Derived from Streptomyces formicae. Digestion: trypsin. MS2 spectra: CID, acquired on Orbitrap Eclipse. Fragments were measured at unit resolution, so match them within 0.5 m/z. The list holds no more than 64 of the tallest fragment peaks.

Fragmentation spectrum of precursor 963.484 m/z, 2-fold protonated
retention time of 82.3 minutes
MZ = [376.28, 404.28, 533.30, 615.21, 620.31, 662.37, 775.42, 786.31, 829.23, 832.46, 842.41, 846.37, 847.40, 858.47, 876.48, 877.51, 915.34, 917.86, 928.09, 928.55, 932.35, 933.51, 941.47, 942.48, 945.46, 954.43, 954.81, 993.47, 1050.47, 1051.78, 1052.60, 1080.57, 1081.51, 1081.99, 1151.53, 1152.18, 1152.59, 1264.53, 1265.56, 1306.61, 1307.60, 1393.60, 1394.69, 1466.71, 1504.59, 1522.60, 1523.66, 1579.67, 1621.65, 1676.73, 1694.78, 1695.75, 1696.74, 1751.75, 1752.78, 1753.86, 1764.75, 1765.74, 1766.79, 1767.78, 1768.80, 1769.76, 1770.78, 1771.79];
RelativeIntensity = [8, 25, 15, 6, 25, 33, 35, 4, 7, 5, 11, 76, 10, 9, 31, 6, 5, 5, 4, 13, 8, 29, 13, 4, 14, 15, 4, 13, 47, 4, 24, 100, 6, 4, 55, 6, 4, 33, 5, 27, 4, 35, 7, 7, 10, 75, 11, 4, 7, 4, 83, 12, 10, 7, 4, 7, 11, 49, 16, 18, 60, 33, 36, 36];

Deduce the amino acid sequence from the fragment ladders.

Neutral mass 1924.953 Da (precursor m/z 963.484, 2+).

y ladder from the C-terminus, baseline water + proton = 19.018:
y(n) 620.31: +601.29 = a stretch that the mass alone does not identify
y(n) 846.37: +226.06 = possibly E + P, or L/I + L/I (order not shown)
y(n) 993.47: +147.10 = F
y(n) 1050.47: +57.00 = G
y(n) 1151.53: +101.06 = T
y(n) 1264.53: +113.00 = L/I
y(n) 1393.60: +129.07 = E
y(n) 1522.60: +129.00 = E
Remaining mass between the last y ion and MH+: 403.36 = V with the terminal +304.21

b ions: N-terminus first, starting mass one proton (1.007):
b1 404.28: +403.27 = V with the terminal +304.21
b2 533.30: +129.02 = E
b3 662.37: +129.07 = E
b4 775.42: +113.05 = L/I
b5 876.48: +101.06 = T
b6 933.51: +57.03 = G
b7 1080.57: +147.06 = F
b9 1306.61: +226.04 = possibly E + P, or L/I + L/I (order not shown)
b10 1466.71: +160.10 = C(+57.02)
b11 1579.67: +112.96 = L/I
b12 1694.78: +115.11 = D
b13 1751.75: +56.97 = G
From: last b ion; to: whole peptide (MH+ - H2O); difference: 156.20 = R

What the steps support is (tmtpro)-VEELTGF{226.04}C(cam)LDGR; they leave the rest open. I and L are not distinguished.

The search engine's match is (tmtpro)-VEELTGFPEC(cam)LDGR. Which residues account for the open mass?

- PE: calculated 226.095, observed 226.04
Peptide mass: 1924.953 Da (calculated).

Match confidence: firm, 99%
Annotation:
620.31	y5
846.37	y7
993.47	y8
1050.47	y9
1151.53	y10
1264.53	y11
1393.60	y12
1522.60	y13
404.28	b1
533.30	b2
662.37	b3
775.42	b4
876.48	b5
933.51	b6
1080.57	b7
1306.61	b9
1466.71	b10
1579.67	b11
1694.78	b12
1751.75	b13
1504.59	y13-H2O
858.47	b5-H2O
1676.73	b12-H2O
376.28	a1
1052.60	a7
954.43	precursor-H2O++
847.40	y7 iso1
877.51	b5 iso1
1081.51	b7 iso1
1265.56	y11 iso1
1307.60	b9 iso1
1394.69	y12 iso1
1523.66	y13 iso1
1695.75	b12 iso1
1752.78	b13 iso1